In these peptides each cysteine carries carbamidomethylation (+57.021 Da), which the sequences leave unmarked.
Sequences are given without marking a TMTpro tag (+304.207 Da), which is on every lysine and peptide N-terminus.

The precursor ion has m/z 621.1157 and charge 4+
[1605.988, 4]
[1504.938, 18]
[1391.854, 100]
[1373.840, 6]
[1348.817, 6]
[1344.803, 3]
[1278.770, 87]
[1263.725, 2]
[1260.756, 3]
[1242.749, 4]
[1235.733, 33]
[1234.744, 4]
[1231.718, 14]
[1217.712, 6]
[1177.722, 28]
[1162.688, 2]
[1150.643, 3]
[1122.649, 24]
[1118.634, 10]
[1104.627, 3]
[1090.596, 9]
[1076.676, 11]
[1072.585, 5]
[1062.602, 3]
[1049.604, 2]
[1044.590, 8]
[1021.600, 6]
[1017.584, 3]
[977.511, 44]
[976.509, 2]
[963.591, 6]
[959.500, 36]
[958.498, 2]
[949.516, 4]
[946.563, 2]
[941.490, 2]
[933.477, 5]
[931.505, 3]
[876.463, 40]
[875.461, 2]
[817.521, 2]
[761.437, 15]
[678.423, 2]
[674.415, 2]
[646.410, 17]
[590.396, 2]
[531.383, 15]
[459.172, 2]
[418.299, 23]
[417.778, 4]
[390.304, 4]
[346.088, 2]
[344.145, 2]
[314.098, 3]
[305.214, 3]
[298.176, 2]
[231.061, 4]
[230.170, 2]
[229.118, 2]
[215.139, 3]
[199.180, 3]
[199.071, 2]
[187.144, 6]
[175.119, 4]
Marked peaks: y1 +R = 175.12, y4++ +NLK = 417.78, y5 +E = 963.59, y6 +L = 1076.68, y7 +T = 1177.72, y8 +T = 1278.77, y9 +I = 1391.85, y10 +I = 1504.94, y11 +T = 1605.99, b1 +I = 418.30, b2 +L = 531.38, b3 +D = 646.41, b4 +D = 761.44, b5 +D = 876.46, b6 +T = 977.51, b7 +I = 1090.60, y2-NH3 = 590.40, y4-NH3 = 817.52, y5-NH3 = 946.56, y8-H2O = 1260.76, y9-H2O = 1373.84, b6-H2O = 959.50, b7-H2O = 1072.59, a1 = 390.30, a6 = 949.52, a7 = 1062.60, internal TI-CO = 187.14, internal TI = 215.14, internal LD = 229.12, internal DD = 231.06, internal LDD = 344.15, internal DDD = 346.09, internal LDDD = 459.17, tag ion = 305.21
Best match: ILDDDTIITTLENLKR - 0.99
Precursor mass error: -0.4 ppm
Matched intensity: 76%
Precursor neutral mass: 2480.434 Da
Order not fixed by the main ion series: N13-K15

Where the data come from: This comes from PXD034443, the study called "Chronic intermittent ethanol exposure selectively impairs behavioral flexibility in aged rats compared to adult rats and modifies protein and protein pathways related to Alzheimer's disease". Source species: Rattus norvegicus. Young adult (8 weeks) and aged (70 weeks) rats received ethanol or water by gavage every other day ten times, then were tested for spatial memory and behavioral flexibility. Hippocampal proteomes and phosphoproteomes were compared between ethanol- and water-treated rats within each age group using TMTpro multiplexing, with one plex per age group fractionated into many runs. Recorded for this sample: material: hippocampus; time: young adult (8 weeks old at start); tmt mix: ethanol gavage and water gavage rats; fraction: 11. Peptides were produced with trypsin as the protease. Acquisition instrument: Q Exactive HF.